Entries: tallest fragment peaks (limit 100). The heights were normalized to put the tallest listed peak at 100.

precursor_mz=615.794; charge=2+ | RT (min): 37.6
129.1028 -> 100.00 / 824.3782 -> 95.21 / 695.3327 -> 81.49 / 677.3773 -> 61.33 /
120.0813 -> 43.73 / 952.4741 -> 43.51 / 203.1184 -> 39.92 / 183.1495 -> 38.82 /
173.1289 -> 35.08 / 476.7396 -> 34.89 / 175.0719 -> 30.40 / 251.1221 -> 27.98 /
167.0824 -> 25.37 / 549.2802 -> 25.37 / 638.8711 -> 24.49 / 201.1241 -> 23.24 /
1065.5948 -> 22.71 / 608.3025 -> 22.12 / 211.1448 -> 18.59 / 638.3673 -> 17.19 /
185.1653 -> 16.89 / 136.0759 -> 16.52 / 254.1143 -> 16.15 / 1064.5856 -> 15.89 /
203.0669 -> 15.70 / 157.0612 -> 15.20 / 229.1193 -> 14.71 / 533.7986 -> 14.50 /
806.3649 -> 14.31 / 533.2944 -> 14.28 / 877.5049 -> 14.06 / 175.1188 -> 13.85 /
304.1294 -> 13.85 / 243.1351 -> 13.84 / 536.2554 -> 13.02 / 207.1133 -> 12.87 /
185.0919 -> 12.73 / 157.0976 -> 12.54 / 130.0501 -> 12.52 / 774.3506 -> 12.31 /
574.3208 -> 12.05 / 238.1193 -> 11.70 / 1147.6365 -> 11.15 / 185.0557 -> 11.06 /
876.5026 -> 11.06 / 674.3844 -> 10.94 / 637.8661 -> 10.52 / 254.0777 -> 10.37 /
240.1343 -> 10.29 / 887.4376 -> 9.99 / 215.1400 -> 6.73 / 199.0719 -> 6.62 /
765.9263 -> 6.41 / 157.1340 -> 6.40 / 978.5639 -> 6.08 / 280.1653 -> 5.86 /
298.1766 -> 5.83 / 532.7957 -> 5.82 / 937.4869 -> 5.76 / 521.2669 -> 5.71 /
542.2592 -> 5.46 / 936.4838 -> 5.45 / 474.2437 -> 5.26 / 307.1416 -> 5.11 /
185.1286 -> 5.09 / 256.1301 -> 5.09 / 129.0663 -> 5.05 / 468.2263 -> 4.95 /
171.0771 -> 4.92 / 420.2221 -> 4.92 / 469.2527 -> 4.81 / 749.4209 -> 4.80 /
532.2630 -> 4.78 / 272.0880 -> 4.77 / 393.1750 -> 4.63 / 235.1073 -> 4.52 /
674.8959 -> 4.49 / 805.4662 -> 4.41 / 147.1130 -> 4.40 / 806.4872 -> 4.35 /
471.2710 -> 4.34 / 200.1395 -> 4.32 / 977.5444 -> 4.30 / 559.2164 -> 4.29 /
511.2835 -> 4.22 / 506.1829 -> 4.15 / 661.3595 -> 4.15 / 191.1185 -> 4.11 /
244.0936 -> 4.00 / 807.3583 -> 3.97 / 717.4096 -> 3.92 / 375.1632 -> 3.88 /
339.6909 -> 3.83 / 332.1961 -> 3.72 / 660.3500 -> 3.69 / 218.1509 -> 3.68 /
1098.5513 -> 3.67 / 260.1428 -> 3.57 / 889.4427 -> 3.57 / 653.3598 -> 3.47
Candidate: FMKESSTASSR
Estimated probability: 99%
Mods: none
Elemental formula: C50H83N15O19S
Share of listed intensity explained: 29%
Species: Homo sapiens
Precursor neutral mass: 1229.573 Da
Residues the ladder does not order: A8-S10
Marked peaks: 175.1188 = y1 | 420.2221 = y4 | 521.2669 = y5 | 608.3025 = y6 | 695.3327 = y7 | 824.3782 = y8 | 952.4741 = y9 | 476.7396 = y9++ | 542.2592 = y10++ | 536.2554 = b4 | 806.3649 = y8-H2O | 807.3583 = y8-NH3 | 468.2263 = y9-NH3++ | 251.1221 = a2 | 120.0813 = immonium F

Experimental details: The sample is from Homo sapiens. Method used for fragmentation: HCD.